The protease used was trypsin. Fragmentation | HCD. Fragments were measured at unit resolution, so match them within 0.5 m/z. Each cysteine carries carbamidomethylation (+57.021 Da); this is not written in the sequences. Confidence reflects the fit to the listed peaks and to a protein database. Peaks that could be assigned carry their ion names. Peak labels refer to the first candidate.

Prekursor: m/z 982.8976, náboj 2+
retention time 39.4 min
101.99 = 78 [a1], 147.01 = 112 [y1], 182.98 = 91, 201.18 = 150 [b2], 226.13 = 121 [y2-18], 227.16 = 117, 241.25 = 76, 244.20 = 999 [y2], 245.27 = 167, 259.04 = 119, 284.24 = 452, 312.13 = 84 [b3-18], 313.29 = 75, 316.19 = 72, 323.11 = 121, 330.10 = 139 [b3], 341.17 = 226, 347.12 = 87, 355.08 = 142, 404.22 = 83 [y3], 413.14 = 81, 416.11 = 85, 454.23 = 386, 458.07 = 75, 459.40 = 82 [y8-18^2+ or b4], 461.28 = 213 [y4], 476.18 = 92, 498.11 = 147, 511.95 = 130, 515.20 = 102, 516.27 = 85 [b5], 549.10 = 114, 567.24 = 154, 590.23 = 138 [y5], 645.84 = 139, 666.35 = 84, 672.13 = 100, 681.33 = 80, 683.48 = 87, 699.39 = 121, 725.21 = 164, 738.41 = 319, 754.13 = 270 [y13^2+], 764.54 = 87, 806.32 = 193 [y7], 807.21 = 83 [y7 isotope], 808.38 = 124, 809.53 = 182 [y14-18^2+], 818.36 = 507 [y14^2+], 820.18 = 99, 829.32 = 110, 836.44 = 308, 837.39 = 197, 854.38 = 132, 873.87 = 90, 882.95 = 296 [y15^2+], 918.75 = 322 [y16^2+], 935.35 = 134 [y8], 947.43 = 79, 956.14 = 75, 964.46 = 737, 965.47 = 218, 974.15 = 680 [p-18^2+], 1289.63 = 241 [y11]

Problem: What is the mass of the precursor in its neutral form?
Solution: Mass (neutral) 1963.781 Da, computed as (m/z − 1.00728) × 2.

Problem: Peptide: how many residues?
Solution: 17 residues in total.

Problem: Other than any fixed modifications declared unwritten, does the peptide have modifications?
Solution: No modification to report.

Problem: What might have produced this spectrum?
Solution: EAEEGCPEKESEEGCPK (99%)

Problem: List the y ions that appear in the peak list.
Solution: y1, y2, y3, y4, y5, y7, y8, y11, y13, y14, y15 and y16.

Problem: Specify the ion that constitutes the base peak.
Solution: Identity of m/z 244.20: y2 - the last 2 residues (PK), charge 1+.

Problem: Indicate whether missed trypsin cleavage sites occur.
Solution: 1 missed: after K9.